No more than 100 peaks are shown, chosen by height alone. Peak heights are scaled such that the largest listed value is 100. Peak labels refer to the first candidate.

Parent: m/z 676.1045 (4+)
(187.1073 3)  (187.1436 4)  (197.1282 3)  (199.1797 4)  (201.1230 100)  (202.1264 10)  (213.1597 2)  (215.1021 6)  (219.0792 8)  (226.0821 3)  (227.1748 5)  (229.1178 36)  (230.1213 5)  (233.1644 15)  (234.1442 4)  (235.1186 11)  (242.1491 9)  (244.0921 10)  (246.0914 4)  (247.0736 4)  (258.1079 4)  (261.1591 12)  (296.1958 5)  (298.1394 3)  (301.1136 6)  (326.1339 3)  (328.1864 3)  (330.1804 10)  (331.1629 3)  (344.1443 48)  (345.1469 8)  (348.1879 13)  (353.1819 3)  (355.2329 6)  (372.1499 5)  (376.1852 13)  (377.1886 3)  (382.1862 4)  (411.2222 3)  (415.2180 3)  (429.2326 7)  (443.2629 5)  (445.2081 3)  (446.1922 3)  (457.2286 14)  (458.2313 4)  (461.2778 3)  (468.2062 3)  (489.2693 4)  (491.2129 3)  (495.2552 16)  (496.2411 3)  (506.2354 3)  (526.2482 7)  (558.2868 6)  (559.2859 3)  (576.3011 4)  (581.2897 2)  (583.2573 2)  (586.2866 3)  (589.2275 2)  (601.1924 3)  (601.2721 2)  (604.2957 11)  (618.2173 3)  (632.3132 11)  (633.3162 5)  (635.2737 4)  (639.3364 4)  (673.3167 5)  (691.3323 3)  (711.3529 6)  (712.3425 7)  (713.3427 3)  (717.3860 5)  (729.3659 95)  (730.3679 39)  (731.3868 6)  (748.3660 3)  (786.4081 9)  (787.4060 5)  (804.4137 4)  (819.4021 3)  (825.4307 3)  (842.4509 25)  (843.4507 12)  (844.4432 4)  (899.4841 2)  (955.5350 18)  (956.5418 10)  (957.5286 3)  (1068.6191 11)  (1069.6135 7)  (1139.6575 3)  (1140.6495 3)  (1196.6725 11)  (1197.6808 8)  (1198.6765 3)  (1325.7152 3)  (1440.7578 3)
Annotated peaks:
y_2 +SK: 234.1442
y_3 +N: 348.1879
y_4 +F: 495.2552
y_5 +H: 632.3132
y_6 +P: 729.3659
y_7 +L: 842.4509
y_8 +L: 955.5350
y_9 +L: 1068.6191
y_10 +A: 1139.6575
y_11 +G: 1196.6725
y_12 +E: 1325.7152
b_2 +DL: 229.1178
b_3 +D: 344.1443
b_4 +I: 457.2286
b_5 +F: 604.2957
b_6 +L: 717.3860
b_7 +S: 804.4137
y_3-H2O: 330.1804
y_3-NH3: 331.1629
y_6-H2O: 711.3529
y_6-NH3: 712.3425
y_7-NH3: 825.4307
b_3-H2O: 326.1339
b_5-H2O: 586.2866
b_7-H2O: 786.4081
b_8-H2O: 899.4841
a_2: 201.1230
a_4: 429.2326
a_5: 576.3011
int VD-CO: 187.1073
int LL-CO: 199.1797
int IV: 213.1597
int VD: 215.1021
int DM-CO: 219.0792
int NE-H2O: 226.0821
int LL: 227.1748
int IF-CO: 233.1644
int PH: 235.1186
int GAL: 242.1491
int NE: 244.0921
int MN: 246.0914
int DM: 247.0736
int EGA: 258.1079
int IF: 261.1591
int NEG: 301.1136
int IVD: 328.1864
int GALL: 355.2329
int NEGA: 372.1499
int DIF: 376.1852
int PHF: 382.1862
int SIVD: 415.2180
int IFLS: 461.2778
int LDIF: 489.2693
int PHFNS: 583.2573
a_2 isotope: 202.1264
b_2 isotope: 230.1213
b_3 isotope: 345.1469
int DIF isotope: 377.1886
b_4 isotope: 458.2313
y_5 isotope: 633.3162
y_6-NH3 isotope: 713.3427
y_6 isotope: 730.3679
b_7-H2O isotope: 787.4060
y_7 isotope: 843.4507
y_8 isotope: 956.5418
y_9 isotope: 1069.6135
y_11 isotope: 1197.6808
y_11 2nd isotope: 1198.6765
Best candidate: DLDIFLSIVDMNEGALLLPHFNSK (0.99)
Modified residues: none
Molecular formula: C123H193N29O37S
Mass error: +2.1 ppm
Cleavages seen: 17 of 23
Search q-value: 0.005
Measured neutral mass: 2700.389 Da
Residues the ladder does not order: D1-L2, I8-N12, S23-K24

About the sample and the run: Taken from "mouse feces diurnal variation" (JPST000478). Proteolysis: trypsin. Which instrument? Q Exactive.